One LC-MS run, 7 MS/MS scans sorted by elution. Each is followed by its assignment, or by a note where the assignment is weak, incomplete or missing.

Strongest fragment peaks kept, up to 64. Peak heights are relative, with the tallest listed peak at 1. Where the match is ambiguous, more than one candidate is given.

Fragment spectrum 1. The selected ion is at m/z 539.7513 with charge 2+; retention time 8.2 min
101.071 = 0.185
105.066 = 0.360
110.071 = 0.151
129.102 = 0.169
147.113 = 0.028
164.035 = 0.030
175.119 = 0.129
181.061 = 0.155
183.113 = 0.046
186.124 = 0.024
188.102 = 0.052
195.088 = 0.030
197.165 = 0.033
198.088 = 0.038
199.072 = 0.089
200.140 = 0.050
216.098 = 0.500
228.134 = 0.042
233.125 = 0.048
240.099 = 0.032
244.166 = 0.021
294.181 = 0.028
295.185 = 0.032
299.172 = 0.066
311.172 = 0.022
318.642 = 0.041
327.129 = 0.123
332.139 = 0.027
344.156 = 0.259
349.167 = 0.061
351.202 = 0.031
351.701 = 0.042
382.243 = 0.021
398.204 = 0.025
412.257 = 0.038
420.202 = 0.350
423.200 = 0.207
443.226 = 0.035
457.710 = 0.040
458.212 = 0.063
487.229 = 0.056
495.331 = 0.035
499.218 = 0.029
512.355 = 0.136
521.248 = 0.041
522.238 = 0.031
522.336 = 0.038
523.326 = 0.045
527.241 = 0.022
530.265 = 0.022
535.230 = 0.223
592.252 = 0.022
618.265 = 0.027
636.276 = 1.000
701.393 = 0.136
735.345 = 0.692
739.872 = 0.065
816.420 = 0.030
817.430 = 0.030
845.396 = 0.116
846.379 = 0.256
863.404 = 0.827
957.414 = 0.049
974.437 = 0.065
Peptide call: SQQVTDAC(+71.04)R, probability 90%
PTMs: propionamide on C8 | Chemical formula: C41H71N15O17S | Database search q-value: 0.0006 | Protein match: Fumarate hydratase class I (Amuc_2144, B2UPS4) | Position in protein: 466-474
Matched peaks:
101.071 = 0.185 (immonium Q)
105.066 = 0.360 (n/a)
110.071 = 0.151 (n/a)
129.102 = 0.169 (n/a)
147.113 = 0.028 (n/a)
164.035 = 0.030 (n/a)
175.119 = 0.129 (y(1))
181.061 = 0.155 (n/a)
183.113 = 0.046 (n/a)
186.124 = 0.024 (n/a)
188.102 = 0.052 (a(2))
195.088 = 0.030 (n/a)
197.165 = 0.033 (n/a)
198.088 = 0.038 (b(2)-H2O)
199.072 = 0.089 (b(2)-NH3)
200.140 = 0.050 (internal QV-CO)
216.098 = 0.500 (b(2))
228.134 = 0.042 (internal QV)
233.125 = 0.048 (n/a)
240.099 = 0.032 (n/a)
244.166 = 0.021 (n/a)
294.181 = 0.028 (n/a)
295.185 = 0.032 (n/a)
299.172 = 0.066 (n/a)
311.172 = 0.022 (n/a)
318.642 = 0.041 (y(5)^2)
327.129 = 0.123 (b(3)-NH3)
332.139 = 0.027 (y(2)-NH3)
344.156 = 0.259 (b(3))
349.167 = 0.061 (y(2))
351.202 = 0.031 (n/a)
351.701 = 0.042 (n/a)
382.243 = 0.021 (n/a)
398.204 = 0.025 (n/a)
412.257 = 0.038 (n/a)
420.202 = 0.350 (y(3))
423.200 = 0.207 (y(7)-H2O^2)
443.226 = 0.035 (b(4))
457.710 = 0.040 (n/a)
458.212 = 0.063 (n/a)
487.229 = 0.056 (y(8)-H2O^2)
495.331 = 0.035 (n/a)
499.218 = 0.029 (n/a)
512.355 = 0.136 (n/a)
521.248 = 0.041 (n/a)
522.238 = 0.031 (n/a)
522.336 = 0.038 (n/a)
523.326 = 0.045 (n/a)
527.241 = 0.022 (b(5)-NH3)
530.265 = 0.022 (n/a)
535.230 = 0.223 (y(4))
592.252 = 0.022 (n/a)
618.265 = 0.027 (y(5)-H2O)
636.276 = 1.000 (y(5))
701.393 = 0.136 (n/a)
735.345 = 0.692 (y(6))
739.872 = 0.065 (n/a)
816.420 = 0.030 (n/a)
817.430 = 0.030 (n/a)
845.396 = 0.116 (y(7)-H2O)
846.379 = 0.256 (y(7)-NH3)
863.404 = 0.827 (y(7))
957.414 = 0.049 (n/a)
974.437 = 0.065 (y(8)-NH3)

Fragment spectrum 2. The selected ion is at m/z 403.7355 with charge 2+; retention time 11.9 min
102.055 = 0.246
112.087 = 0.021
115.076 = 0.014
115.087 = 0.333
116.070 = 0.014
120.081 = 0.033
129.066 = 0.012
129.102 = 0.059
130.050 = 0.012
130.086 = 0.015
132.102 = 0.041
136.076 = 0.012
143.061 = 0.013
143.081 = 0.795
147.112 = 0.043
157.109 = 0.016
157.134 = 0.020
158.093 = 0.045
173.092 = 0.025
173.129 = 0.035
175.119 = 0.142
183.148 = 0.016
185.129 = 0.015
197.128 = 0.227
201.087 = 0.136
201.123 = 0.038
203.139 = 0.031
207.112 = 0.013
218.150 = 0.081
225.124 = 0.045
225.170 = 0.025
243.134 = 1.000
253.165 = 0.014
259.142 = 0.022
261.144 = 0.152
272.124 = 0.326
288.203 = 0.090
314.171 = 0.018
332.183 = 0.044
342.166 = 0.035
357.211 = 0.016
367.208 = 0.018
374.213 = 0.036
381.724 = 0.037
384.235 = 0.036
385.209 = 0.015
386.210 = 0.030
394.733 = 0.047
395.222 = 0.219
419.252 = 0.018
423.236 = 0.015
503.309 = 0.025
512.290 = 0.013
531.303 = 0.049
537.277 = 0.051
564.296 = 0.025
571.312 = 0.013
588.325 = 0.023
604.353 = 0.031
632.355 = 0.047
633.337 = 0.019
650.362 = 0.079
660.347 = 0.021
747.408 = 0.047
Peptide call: RIGGFTR, probability 85%
PTMs: none | Chemical formula: C35H59N13O9 | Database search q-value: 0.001 | Protein match: DNA topoisomerase (ATP-hydrolyzing) (Amuc_0128, B2ULS8) | Position in protein: 553-559
Matched peaks:
102.055 = 0.246 (n/a)
112.087 = 0.021 (immonium R-NH3)
115.076 = 0.014 (n/a)
115.087 = 0.333 (n/a)
116.070 = 0.014 (n/a)
120.081 = 0.033 (immonium F)
129.066 = 0.012 (n/a)
129.102 = 0.059 (n/a)
130.050 = 0.012 (n/a)
130.086 = 0.015 (n/a)
132.102 = 0.041 (n/a)
136.076 = 0.012 (n/a)
143.061 = 0.013 (n/a)
143.081 = 0.795 (n/a)
147.112 = 0.043 (n/a)
157.109 = 0.016 (y(1)-H2O)
157.134 = 0.020 (n/a)
158.093 = 0.045 (y(1)-NH3)
173.092 = 0.025 (n/a)
173.129 = 0.035 (n/a)
175.119 = 0.142 (y(1))
183.148 = 0.016 (n/a)
185.129 = 0.015 (n/a)
197.128 = 0.227 (n/a)
201.087 = 0.136 (n/a)
201.123 = 0.038 (n/a)
203.139 = 0.031 (n/a)
207.112 = 0.013 (n/a)
218.150 = 0.081 (n/a)
225.124 = 0.045 (n/a)
225.170 = 0.025 (n/a)
243.134 = 1.000 (n/a)
253.165 = 0.014 (b(2)-NH3)
259.142 = 0.022 (y(2)-NH3)
261.144 = 0.152 (n/a)
272.124 = 0.326 (n/a)
288.203 = 0.090 (n/a)
314.171 = 0.018 (n/a)
332.183 = 0.044 (n/a)
342.166 = 0.035 (n/a)
357.211 = 0.016 (n/a)
367.208 = 0.018 (b(4)-NH3)
374.213 = 0.036 (n/a)
381.724 = 0.037 (n/a)
384.235 = 0.036 (b(4))
385.209 = 0.015 (n/a)
386.210 = 0.030 (n/a)
394.733 = 0.047 (precursor-H2O^2)
395.222 = 0.219 (precursor-NH3^2)
419.252 = 0.018 (n/a)
423.236 = 0.015 (y(3))
503.309 = 0.025 (a(5))
512.290 = 0.013 (n/a)
531.303 = 0.049 (b(5))
537.277 = 0.051 (y(5))
564.296 = 0.025 (n/a)
571.312 = 0.013 (n/a)
588.325 = 0.023 (n/a)
604.353 = 0.031 (a(6))
632.355 = 0.047 (b(6))
633.337 = 0.019 (y(6)-NH3)
650.362 = 0.079 (y(6))
660.347 = 0.021 (n/a)
747.408 = 0.047 (n/a)

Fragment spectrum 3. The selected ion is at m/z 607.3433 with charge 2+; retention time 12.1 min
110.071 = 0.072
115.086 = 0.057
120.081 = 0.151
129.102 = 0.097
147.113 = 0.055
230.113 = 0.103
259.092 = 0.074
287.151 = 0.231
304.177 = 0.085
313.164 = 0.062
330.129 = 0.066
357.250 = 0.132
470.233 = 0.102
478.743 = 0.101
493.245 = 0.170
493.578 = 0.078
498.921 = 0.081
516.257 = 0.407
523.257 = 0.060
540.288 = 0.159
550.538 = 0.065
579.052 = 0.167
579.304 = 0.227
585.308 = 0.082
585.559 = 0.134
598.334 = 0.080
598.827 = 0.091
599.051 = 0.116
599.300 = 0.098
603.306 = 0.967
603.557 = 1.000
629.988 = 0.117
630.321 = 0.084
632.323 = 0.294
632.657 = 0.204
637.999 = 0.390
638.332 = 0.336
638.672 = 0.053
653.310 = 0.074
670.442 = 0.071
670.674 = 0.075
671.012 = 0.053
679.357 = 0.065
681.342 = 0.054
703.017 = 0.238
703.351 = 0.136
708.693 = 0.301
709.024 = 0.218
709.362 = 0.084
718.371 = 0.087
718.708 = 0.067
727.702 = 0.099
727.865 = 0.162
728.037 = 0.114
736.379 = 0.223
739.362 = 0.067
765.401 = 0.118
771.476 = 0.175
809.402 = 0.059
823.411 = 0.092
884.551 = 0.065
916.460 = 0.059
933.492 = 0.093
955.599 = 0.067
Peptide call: EEALTNAKPLK, probability 65%
Matched peaks:
110.071 = 0.072 (n/a)
115.086 = 0.057 (n/a)
120.081 = 0.151 (n/a)
129.102 = 0.097 (y(1)-H2O)
147.113 = 0.055 (y(1))
230.113 = 0.103 (n/a)
259.092 = 0.074 (b(2))
287.151 = 0.231 (n/a)
304.177 = 0.085 (n/a)
313.164 = 0.062 (n/a)
330.129 = 0.066 (b(3))
357.250 = 0.132 (y(3))
470.233 = 0.102 (n/a)
478.743 = 0.101 (n/a)
493.245 = 0.170 (n/a)
493.578 = 0.078 (n/a)
498.921 = 0.081 (n/a)
516.257 = 0.407 (n/a)
523.257 = 0.060 (n/a)
540.288 = 0.159 (n/a)
550.538 = 0.065 (n/a)
579.052 = 0.167 (n/a)
579.304 = 0.227 (n/a)
585.308 = 0.082 (n/a)
585.559 = 0.134 (n/a)
598.334 = 0.080 (precursor-H2O^2)
598.827 = 0.091 (precursor-NH3^2)
599.051 = 0.116 (n/a)
599.300 = 0.098 (n/a)
603.306 = 0.967 (n/a)
603.557 = 1.000 (n/a)
629.988 = 0.117 (n/a)
630.321 = 0.084 (n/a)
632.323 = 0.294 (n/a)
632.657 = 0.204 (n/a)
637.999 = 0.390 (n/a)
638.332 = 0.336 (n/a)
638.672 = 0.053 (n/a)
653.310 = 0.074 (n/a)
670.442 = 0.071 (n/a)
670.674 = 0.075 (n/a)
671.012 = 0.053 (n/a)
679.357 = 0.065 (n/a)
681.342 = 0.054 (n/a)
703.017 = 0.238 (n/a)
703.351 = 0.136 (n/a)
708.693 = 0.301 (n/a)
709.024 = 0.218 (n/a)
709.362 = 0.084 (n/a)
718.371 = 0.087 (n/a)
718.708 = 0.067 (n/a)
727.702 = 0.099 (n/a)
727.865 = 0.162 (n/a)
728.037 = 0.114 (n/a)
736.379 = 0.223 (n/a)
739.362 = 0.067 (n/a)
765.401 = 0.118 (n/a)
771.476 = 0.175 (y(7))
809.402 = 0.059 (n/a)
823.411 = 0.092 (n/a)
884.551 = 0.065 (y(8))
916.460 = 0.059 (n/a)
933.492 = 0.093 (n/a)
955.599 = 0.067 (y(9))

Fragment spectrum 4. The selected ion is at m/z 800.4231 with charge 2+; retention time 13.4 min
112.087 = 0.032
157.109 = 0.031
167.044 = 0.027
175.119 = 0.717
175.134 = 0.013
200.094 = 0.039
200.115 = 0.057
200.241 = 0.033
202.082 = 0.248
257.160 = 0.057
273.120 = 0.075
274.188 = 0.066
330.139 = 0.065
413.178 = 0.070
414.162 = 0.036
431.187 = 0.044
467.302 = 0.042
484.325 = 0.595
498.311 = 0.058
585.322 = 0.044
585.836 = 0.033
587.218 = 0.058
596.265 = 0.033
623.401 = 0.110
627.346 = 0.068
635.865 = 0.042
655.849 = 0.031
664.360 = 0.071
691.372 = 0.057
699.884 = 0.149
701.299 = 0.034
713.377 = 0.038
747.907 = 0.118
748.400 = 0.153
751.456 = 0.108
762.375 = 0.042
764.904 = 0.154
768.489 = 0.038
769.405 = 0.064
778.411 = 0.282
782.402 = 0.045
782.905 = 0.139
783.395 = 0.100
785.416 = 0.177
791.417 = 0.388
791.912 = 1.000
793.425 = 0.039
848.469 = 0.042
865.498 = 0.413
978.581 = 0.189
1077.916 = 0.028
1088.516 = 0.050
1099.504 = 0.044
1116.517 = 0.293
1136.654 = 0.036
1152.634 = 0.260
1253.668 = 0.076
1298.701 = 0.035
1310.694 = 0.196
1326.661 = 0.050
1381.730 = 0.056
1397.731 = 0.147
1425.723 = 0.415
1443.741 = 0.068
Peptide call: SNAGTC(+71.04)INQRPIVR, probability 90%
PTMs: propionamide on C6 | Chemical formula: C65H114N24O21S | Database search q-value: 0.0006 | Protein match: DNA-directed RNA polymerase subunit beta (rpoB, B2UQY2) | Position in protein: 707-720
Matched peaks:
112.087 = 0.032 (immonium R-NH3)
157.109 = 0.031 (y(1)-H2O)
167.044 = 0.027 (n/a)
175.119 = 0.717 (y(1))
175.134 = 0.013 (n/a)
200.094 = 0.039 (n/a)
200.115 = 0.057 (n/a)
200.241 = 0.033 (n/a)
202.082 = 0.248 (b(2))
257.160 = 0.057 (y(2)-NH3)
273.120 = 0.075 (b(3))
274.188 = 0.066 (y(2))
330.139 = 0.065 (b(4))
413.178 = 0.070 (b(5)-H2O)
414.162 = 0.036 (b(5)-NH3)
431.187 = 0.044 (b(5))
467.302 = 0.042 (y(4)-NH3)
484.325 = 0.595 (y(4))
498.311 = 0.058 (y(8)^2)
585.322 = 0.044 (y(9)^2)
585.836 = 0.033 (n/a)
587.218 = 0.058 (b(6)-H2O)
596.265 = 0.033 (n/a)
623.401 = 0.110 (y(5)-NH3)
627.346 = 0.068 (y(10)-NH3^2)
635.865 = 0.042 (y(10)^2)
655.849 = 0.031 (y(11)-NH3^2)
664.360 = 0.071 (y(11)^2)
691.372 = 0.057 (y(12)-NH3^2)
699.884 = 0.149 (y(12)^2)
701.299 = 0.034 (b(7)-NH3)
713.377 = 0.038 (b(13)^2)
747.907 = 0.118 (y(13)-H2O^2)
748.400 = 0.153 (y(13)-NH3^2)
751.456 = 0.108 (y(6)-NH3)
762.375 = 0.042 (n/a)
764.904 = 0.154 (n/a)
768.489 = 0.038 (y(6))
769.405 = 0.064 (n/a)
778.411 = 0.282 (n/a)
782.402 = 0.045 (n/a)
782.905 = 0.139 (n/a)
783.395 = 0.100 (n/a)
785.416 = 0.177 (n/a)
791.417 = 0.388 (precursor-H2O^2)
791.912 = 1.000 (precursor-NH3^2)
793.425 = 0.039 (n/a)
848.469 = 0.042 (n/a)
865.498 = 0.413 (y(7)-NH3)
978.581 = 0.189 (y(8)-NH3)
1077.916 = 0.028 (n/a)
1088.516 = 0.050 (n/a)
1099.504 = 0.044 (b(10)-NH3)
1116.517 = 0.293 (b(10))
1136.654 = 0.036 (n/a)
1152.634 = 0.260 (y(9)-NH3)
1253.668 = 0.076 (y(10)-NH3)
1298.701 = 0.035 (n/a)
1310.694 = 0.196 (y(11)-NH3)
1326.661 = 0.050 (b(12))
1381.730 = 0.056 (y(12)-NH3)
1397.731 = 0.147 (a(13))
1425.723 = 0.415 (b(13))
1443.741 = 0.068 (n/a)

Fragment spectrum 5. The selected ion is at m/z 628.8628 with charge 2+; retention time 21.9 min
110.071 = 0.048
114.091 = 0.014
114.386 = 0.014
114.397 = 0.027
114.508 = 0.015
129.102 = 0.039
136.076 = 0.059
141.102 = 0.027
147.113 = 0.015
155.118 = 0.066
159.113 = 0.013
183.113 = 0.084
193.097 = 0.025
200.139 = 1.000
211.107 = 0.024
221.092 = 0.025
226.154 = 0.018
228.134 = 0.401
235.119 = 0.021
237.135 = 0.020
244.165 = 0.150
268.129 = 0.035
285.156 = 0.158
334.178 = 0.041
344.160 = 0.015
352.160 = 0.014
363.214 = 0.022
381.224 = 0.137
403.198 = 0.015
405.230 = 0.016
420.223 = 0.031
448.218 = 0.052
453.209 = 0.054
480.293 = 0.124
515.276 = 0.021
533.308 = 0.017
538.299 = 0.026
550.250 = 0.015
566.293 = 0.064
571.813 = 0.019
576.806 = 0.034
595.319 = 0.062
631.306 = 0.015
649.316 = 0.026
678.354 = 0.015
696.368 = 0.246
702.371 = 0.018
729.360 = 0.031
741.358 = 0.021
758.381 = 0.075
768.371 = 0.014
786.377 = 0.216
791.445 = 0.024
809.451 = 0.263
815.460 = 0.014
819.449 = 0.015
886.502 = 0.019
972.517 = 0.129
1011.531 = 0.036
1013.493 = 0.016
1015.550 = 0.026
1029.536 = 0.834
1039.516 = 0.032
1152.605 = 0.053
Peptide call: none found

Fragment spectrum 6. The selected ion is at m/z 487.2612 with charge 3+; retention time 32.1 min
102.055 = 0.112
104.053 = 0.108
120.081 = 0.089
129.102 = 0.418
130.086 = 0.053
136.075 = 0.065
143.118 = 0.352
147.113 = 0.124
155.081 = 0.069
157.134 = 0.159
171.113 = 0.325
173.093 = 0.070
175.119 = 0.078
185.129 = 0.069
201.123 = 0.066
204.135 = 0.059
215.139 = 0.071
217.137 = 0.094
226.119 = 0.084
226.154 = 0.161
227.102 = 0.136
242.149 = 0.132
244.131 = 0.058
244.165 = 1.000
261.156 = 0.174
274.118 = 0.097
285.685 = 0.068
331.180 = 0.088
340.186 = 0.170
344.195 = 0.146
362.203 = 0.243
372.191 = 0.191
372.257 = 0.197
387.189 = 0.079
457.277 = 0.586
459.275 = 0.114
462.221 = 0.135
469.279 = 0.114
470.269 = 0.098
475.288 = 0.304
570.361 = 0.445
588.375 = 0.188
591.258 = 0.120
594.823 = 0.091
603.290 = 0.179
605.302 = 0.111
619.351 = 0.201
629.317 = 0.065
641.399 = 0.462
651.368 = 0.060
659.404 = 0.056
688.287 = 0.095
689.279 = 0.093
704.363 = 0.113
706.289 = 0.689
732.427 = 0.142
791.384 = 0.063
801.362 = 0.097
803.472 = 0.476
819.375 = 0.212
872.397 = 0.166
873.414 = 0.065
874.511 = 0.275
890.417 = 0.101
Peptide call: unassigned

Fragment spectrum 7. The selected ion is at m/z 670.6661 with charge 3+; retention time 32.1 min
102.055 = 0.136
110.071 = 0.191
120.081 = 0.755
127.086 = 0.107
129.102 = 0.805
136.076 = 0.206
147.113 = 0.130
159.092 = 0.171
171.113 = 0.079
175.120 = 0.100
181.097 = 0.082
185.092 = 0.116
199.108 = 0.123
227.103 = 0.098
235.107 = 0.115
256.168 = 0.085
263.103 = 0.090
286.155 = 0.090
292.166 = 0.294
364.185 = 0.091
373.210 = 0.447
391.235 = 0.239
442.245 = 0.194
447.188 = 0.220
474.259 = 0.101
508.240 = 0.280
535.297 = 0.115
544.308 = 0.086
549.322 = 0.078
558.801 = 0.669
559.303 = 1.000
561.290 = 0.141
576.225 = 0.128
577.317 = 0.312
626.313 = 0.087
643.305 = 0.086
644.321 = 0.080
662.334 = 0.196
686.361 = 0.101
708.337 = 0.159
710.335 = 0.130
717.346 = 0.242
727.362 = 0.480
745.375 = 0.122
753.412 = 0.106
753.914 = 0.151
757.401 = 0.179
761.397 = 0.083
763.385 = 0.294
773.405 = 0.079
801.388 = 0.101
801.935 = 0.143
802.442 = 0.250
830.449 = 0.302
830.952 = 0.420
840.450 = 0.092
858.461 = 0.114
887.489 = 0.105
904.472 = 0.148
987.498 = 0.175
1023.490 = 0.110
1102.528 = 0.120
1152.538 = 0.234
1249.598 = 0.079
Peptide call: YKVWPSFDEIT(-18.01)TSTPEK, probability 60%; alternatively YKVWPSFDEITT(-18.01)STPEK, probability 25%
Protein match: Large ribosomal subunit protein uL2 (rplB, B2UMT7) | Position in protein: 15-31
Matched peaks for the first candidate:
102.055 = 0.136 (immonium E)
110.071 = 0.191 (n/a)
120.081 = 0.755 (immonium F)
127.086 = 0.107 (n/a)
129.102 = 0.805 (y(1)-H2O)
136.076 = 0.206 (immonium Y)
147.113 = 0.130 (y(1))
159.092 = 0.171 (immonium W)
171.113 = 0.079 (internal TP-CO)
175.120 = 0.100 (n/a)
181.097 = 0.082 (internal TP-H2O)
185.092 = 0.116 (internal PS)
199.108 = 0.123 (internal TP)
227.103 = 0.098 (internal PE)
235.107 = 0.115 (internal SF)
256.168 = 0.085 (n/a)
263.103 = 0.090 (internal FD)
286.155 = 0.090 (internal VW)
292.166 = 0.294 (b(2))
364.185 = 0.091 (y(7)-H2O^2)
373.210 = 0.447 (y(3))
391.235 = 0.239 (b(3))
442.245 = 0.194 (n/a)
447.188 = 0.220 (internal PSFD)
474.259 = 0.101 (y(4))
508.240 = 0.280 (n/a)
535.297 = 0.115 (n/a)
544.308 = 0.086 (n/a)
549.322 = 0.078 (a(4))
558.801 = 0.669 (n/a)
559.303 = 1.000 (b(4)-H2O)
561.290 = 0.141 (y(5))
576.225 = 0.128 (n/a)
577.317 = 0.312 (b(4))
626.313 = 0.087 (n/a)
643.305 = 0.086 (n/a)
644.321 = 0.080 (y(6)-H2O)
662.334 = 0.196 (y(6))
686.361 = 0.101 (n/a)
708.337 = 0.159 (y(13)-H2O^2)
710.335 = 0.130 (n/a)
717.346 = 0.242 (y(13)^2)
727.362 = 0.480 (y(7)-H2O)
745.375 = 0.122 (y(7))
753.412 = 0.106 (n/a)
753.914 = 0.151 (n/a)
757.401 = 0.179 (n/a)
761.397 = 0.083 (b(6))
763.385 = 0.294 (n/a)
773.405 = 0.079 (n/a)
801.388 = 0.101 (y(14)-H2O^2)
801.935 = 0.143 (n/a)
802.442 = 0.250 (n/a)
830.449 = 0.302 (n/a)
830.952 = 0.420 (n/a)
840.450 = 0.092 (y(8)-H2O)
858.461 = 0.114 (y(8))
887.489 = 0.105 (n/a)
904.472 = 0.148 (n/a)
987.498 = 0.175 (y(9))
1023.490 = 0.110 (b(8))
1102.528 = 0.120 (y(10))
1152.538 = 0.234 (b(9))
1249.598 = 0.079 (y(11))

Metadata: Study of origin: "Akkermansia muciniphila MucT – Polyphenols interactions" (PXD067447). Sample: Akkermansia muciniphila ATCC BAA-835. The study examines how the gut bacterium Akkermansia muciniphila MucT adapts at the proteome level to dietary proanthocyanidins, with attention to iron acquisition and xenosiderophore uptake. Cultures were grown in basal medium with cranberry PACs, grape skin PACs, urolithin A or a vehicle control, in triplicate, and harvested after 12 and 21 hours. Recorded for this sample: strain: MucT (ATCC BAA-835); material: cells; medium: basal medium; treatment: vehicle control; time: 12 h. The protease used was trypsin. Which instrument and fragmentation? Orbitrap Exploris 480 and HCD.